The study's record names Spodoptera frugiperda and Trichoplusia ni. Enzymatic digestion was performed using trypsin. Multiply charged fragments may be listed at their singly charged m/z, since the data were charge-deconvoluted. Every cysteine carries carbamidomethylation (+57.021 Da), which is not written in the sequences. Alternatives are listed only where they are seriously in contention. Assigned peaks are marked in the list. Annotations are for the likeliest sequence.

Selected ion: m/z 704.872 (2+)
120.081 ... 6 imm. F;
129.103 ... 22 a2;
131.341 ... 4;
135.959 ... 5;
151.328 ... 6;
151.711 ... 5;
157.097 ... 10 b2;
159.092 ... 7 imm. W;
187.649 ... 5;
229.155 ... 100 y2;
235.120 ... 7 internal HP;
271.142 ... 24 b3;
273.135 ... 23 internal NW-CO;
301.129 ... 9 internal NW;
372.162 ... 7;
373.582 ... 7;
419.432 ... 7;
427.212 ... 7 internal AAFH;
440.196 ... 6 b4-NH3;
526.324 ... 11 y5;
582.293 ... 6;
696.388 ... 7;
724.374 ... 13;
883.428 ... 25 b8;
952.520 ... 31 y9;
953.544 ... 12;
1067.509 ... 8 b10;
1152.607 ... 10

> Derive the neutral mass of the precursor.
Taking the proton mass 1.00728 off the m/z and then multiplying by 2 gives 1407.729 Da.

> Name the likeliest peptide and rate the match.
{"GVNWAAFHPSLPL": "confident"}